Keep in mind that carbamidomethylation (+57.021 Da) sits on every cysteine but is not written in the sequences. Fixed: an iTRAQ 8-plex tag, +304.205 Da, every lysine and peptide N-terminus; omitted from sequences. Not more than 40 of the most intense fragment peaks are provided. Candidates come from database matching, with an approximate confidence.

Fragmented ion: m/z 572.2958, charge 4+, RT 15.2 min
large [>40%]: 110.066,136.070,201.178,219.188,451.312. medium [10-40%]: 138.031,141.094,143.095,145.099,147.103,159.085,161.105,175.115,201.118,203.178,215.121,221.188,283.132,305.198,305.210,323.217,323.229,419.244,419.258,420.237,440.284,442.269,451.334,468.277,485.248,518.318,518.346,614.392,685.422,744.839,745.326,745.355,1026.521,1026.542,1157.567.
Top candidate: RYTEN(deam)GMSEDLAYK, fairly confident, 95%
Chemical formula: C85[13C]14H156N24[15N]2O33S
Calculated mass: 2285.1459 Da
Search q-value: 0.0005
Precursor neutral mass: 2285.154 Da
Identified fragments: y1 +K (451.312), y2 +Y (614.392), y3 +A (685.422), b5++ (485.248), b6 +G (1026.521), b7 +M (1157.567), b10++ +SED (744.839)

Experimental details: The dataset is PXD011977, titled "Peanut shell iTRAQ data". The sample comes from Arachis hypogaea. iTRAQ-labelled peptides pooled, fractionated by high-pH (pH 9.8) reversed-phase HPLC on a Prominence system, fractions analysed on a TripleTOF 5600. Sample conditions: run type: fraction series; material: shell; extract: high-pH reversed-phase peptide fraction; itraq channels: mixed treatment conditions. Digestion of the proteins employed trypsin. Data were collected on TripleTOF 5600.